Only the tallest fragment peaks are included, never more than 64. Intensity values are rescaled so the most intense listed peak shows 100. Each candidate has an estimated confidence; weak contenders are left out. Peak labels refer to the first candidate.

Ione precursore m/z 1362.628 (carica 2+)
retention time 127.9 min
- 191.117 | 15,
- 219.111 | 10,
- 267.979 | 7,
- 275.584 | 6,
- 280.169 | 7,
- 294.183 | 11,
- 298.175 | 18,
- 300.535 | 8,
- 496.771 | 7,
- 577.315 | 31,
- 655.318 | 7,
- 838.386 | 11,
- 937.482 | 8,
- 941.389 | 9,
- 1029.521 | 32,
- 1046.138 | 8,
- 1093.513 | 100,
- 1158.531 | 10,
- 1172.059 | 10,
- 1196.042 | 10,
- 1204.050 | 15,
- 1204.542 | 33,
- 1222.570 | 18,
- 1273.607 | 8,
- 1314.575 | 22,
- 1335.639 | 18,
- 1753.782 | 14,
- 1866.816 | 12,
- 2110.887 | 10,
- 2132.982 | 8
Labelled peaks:
| m/z | ion |
|---|---|
| 191.117 | a2+ |
| 219.111 | b2+ |
| 294.183 | y2+ |
| 298.175 | internal PIS |
| 577.315 | y4+ |
| 655.318 | internal PISGWN |
| 838.386 | y6+ |
| 1029.521 | b10+ |
| 1093.513 | y9+ |
| 1204.050 | y21++ |
| 1204.542 | y10-H2O+ |
| 1222.570 | y10+ |
| 1335.639 | y11+ |
| 1866.816 | y16+ |
Peptide: AFVPISGWNGDNMLEPSANM[Oxidation]PWFK (90%)
Mods: oxidation on M20
Chemical formula: C125H178N30O35S2
Bond coverage: 10 of 23
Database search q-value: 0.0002
Specificity: one end was not made by the enzyme

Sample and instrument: Material from Cricetulus griseus was analysed. The sample: strain: CHO-K1 (monoclonal antibody producing); material: cells; medium: SFM-II; treatment: 37 °C (no shift). Digestion of the proteins employed trypsin. Run on Orbitrap Eclipse, fragmented with HCD.